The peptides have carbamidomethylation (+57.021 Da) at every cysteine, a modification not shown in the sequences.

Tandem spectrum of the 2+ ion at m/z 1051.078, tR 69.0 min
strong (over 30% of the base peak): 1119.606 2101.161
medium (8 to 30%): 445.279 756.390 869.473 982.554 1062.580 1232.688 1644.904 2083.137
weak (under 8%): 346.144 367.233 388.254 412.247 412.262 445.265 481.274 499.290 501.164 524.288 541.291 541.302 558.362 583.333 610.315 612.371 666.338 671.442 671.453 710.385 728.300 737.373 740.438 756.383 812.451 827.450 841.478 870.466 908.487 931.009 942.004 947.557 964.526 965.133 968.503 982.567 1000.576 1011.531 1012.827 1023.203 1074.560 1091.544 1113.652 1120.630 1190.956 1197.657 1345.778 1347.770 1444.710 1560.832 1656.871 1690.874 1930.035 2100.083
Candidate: VAAGLESQIIGDFEIIGQIK
Probability: 99%
Competing matches: n/a
Mods: none | Chemical formula: C95H157N23O30 | Matched intensity: 61% | Bonds covered: 11 of 19 | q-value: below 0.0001 | Protein: Glutamyl-tRNA reductase (hemA, A0A3M7LFH7) | Position in protein: 108-127 | Species: Chryseobacterium nematophagum | Order not fixed by the main ion series: V1-L5, S7-Q8, F13-E14, Q18-K20
Peak identities:
- 388.254: y3
- 445.279: y4
- 558.362: y5
- 671.442: y6
- 947.557: y8
- 1062.580: y9
- 1119.606: y10
- 1232.688: y11
- 1345.778: y12
- 1560.832: y14
- 412.262: b5
- 541.302: b6
- 756.390: b8
- 869.473: b9
- 982.554: b10
- 1656.871: b16
- 610.315: b7-H2O
- 841.478: a9
- 2101.161: p

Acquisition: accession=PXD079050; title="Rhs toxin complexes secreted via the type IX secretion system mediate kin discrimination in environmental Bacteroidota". The sample comes from Chryseobacterium nematophagum. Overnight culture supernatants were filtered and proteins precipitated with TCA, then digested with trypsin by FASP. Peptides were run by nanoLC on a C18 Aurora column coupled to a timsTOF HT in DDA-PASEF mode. Sample details: material: culture supernatant (secreted proteins); time: overnight culture; extract: TCA precipitation. The protein sample was treated with trypsin for digestion. The data come from timsTOF HT.